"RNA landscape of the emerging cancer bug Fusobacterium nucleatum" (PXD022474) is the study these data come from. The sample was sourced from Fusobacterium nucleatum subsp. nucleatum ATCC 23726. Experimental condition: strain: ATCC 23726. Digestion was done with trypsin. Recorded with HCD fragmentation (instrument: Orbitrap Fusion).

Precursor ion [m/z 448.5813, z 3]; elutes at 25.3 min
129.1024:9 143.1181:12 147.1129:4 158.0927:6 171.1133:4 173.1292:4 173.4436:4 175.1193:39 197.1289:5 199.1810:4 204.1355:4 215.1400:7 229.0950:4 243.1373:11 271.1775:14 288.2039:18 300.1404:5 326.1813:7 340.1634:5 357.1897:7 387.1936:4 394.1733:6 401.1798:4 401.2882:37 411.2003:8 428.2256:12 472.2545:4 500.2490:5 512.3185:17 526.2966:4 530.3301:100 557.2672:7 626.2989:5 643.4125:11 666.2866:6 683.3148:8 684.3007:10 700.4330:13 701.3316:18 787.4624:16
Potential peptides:
#1 KNNAESGIELLR, 0.99
Formula: C56H98N18O20
Intensity explained: 79%
Taxon: Fusobacterium nucleatum
Order taken from the database: K1-N3
Peak labels: 143.1181 [GI-CO internal], 158.0927 [y1-NH3], 171.1133 [GI internal], 175.1193 [y1], 229.0950 [NN internal], 271.1775 [y2-NH3], 288.2039 [y2], 340.1634 [b3-NH3], 357.1897 [b3], 401.2882 [y3], 411.2003 [b4-NH3], 428.2256 [b4], 512.3185 [y4-H2O], 530.3301 [y4], 557.2672 [b5], 626.2989 [b6-H2O], 643.4125 [y5], 683.3148 [b7-H2O], 684.3007 [b7-NH3], 700.4330 [y6], 701.3316 [b7], 787.4624 [y7]